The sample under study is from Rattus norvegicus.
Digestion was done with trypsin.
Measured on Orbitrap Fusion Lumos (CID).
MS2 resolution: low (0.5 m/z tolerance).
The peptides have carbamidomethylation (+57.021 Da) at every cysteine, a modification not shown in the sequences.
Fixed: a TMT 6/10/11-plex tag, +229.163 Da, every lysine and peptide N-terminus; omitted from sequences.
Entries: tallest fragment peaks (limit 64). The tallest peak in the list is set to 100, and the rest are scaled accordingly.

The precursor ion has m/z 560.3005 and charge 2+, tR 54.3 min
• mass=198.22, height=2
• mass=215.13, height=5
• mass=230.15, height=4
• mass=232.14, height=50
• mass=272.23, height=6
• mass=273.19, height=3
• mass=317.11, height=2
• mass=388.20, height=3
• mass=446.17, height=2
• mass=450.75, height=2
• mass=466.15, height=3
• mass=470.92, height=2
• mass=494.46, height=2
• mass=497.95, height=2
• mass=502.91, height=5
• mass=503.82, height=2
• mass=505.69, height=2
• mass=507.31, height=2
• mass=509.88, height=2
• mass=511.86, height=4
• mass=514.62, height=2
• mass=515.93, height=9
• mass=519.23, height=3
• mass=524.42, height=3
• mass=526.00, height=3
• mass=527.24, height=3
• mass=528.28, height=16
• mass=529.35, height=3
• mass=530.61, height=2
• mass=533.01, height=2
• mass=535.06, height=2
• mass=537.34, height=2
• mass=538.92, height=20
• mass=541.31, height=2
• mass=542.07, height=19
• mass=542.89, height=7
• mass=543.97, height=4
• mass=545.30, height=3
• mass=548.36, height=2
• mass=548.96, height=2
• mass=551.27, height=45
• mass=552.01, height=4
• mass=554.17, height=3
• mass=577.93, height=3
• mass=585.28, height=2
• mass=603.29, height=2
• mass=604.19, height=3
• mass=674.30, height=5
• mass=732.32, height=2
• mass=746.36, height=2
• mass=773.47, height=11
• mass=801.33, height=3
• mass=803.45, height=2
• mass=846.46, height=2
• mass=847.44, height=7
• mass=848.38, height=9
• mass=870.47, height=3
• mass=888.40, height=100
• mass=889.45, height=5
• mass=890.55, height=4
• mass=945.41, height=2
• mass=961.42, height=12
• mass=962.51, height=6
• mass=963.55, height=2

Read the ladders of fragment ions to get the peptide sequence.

Precursor (2+) at m/z 560.3005: neutral mass 1118.586 Da.

y series, reading in from the C-terminus, initial value water plus a proton (19.018):
y2 232.14: +213.12 = maybe G + R, or N + V; order not shown
y? 604.19: +372.05 = perhaps W + W
y? 732.32: +128.13 = Q
y? 803.45: +71.13 = A
Spacing between the final y ion and MH+: 316.14 = S with the terminal +229.16

In the b series, reading runs from the N-terminus and begins at a proton (1.007):
b1 317.11: +316.10 = S with the terminal +229.16
b2 388.20: +71.09 = A
b4 603.29: +215.09 = maybe N + T, or Q + S; order not shown
b5 674.30: +71.01 = A
b6 773.47: +99.17 = V
b7 888.40: +114.93 = D
b8 945.41: +57.01 = G
MH+ less water exceeds the last b ion by 156.17, corresponding to R

The complement of y 604.19 lies 86.88 from b 603.29: S

The peptide assignment is SAQSAVDGR, for which the calculated mass is 1118.588 Da.

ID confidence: 0.99
Peak annotations: y2 at 232.14, b1 at 317.11, b2 at 388.20, precursor-H2O++ at 551.27, b4-H2O at 585.28, b4 at 603.29, y6 at 604.19, b5 at 674.30, y7 at 732.32, b6 at 773.47, y8 at 803.45, b7-H2O at 870.47, b7 at 888.40, b7 isotope at 889.45, b8 at 945.41